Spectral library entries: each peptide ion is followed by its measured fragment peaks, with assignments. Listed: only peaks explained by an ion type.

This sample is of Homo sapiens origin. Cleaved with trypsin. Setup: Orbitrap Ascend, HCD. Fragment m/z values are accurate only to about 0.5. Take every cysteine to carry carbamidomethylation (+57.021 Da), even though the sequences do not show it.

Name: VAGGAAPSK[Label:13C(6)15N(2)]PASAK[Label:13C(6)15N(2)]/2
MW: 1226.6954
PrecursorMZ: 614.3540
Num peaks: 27
137.05 7 y1-H2O
143.07 8 a2
155.21 5 y1
171.06 9 b2
226.08 17 y2
257.06 13 a4
285.07 6 b4
313.15 6 y3
328.15 30 a5
356.11 8 b5
384.12 4 y4
399.15 9 a6
401.22 15 y8²⁺
427.31 7 b6
436.73 13 y9²⁺
481.24 27 y5
500.77 8 y11²⁺
529.33 31 y12²⁺
564.79 26 y13²⁺
617.46 5 y6
704.44 7 y7
801.55 100 y8
802.49 4 y8 iso1
872.62 21 y9
943.54 5 y10
1057.64 22 y12
1128.56 4 y13
Certainty: 0.99

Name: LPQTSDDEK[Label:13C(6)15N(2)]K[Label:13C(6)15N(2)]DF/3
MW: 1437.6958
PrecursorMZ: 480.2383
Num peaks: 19
166.06 16 y1
183.14 13 a2
193.07 28 b2-H2O
379.25 10 b7²⁺
399.10 26 y6²⁺ or y3-H2O
417.19 23 y3
418.05 8 y3 iso1
442.56 100 y11³⁺
456.80 12 y7²⁺
500.29 15 y8²⁺
550.65 27 y9²⁺
553.33 50 y4
606.05 76 y10-H2O²⁺
663.35 38 y11²⁺
682.29 8 y5
797.41 10 y6
912.43 8 y7
999.54 12 y8
1100.53 14 y9
Certainty: 0.99

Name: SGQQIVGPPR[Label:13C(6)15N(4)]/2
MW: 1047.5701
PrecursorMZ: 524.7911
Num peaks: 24
127.08 4 b2-H2O
145.06 7 b2
185.02 9 y1
256.12 4 b3-NH3
273.06 14 b3
361.11 8 y3-H2O
379.32 26 y3
383.12 5 b4-H2O
384.17 10 b4-NH3
401.12 20 b4
418.25 8 y4-H2O
436.21 73 y4
437.16 5 y4 iso1
497.25 5 b5-NH3
514.37 14 b5
515.66 12 p-H2O²⁺
535.35 100 y5
536.46 5 y5 iso1
648.47 53 y6
759.41 8 y7-NH3
760.41 5 y7-NH3 iso1
776.50 45 y7
777.36 5 y7 iso1
904.58 4 y8
Certainty: 0.99

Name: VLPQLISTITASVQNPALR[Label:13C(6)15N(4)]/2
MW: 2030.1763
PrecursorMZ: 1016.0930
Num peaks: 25
185.03 11 y1
369.16 8 y3
438.22 11 b4
466.29 20 y4
534.40 8 b5-NH3
551.37 30 b5
580.43 10 y5
664.48 13 b6
708.45 15 y6
807.55 13 y7
834.46 12 b8-H2O
894.59 28 y8
947.60 9 b9-H2O or y9-H2O
957.70 12 y18-H2O²⁺
965.63 23 b9 or y9
1066.60 69 y10
1067.61 11 y10 iso1
1179.77 27 y11
1280.81 34 y12
1350.71 14 y13-NH3
1367.74 100 y13
1368.69 26 y13 iso1
1480.80 43 y14
1481.82 11 y14 iso1
1593.99 19 y15
Certainty: 0.99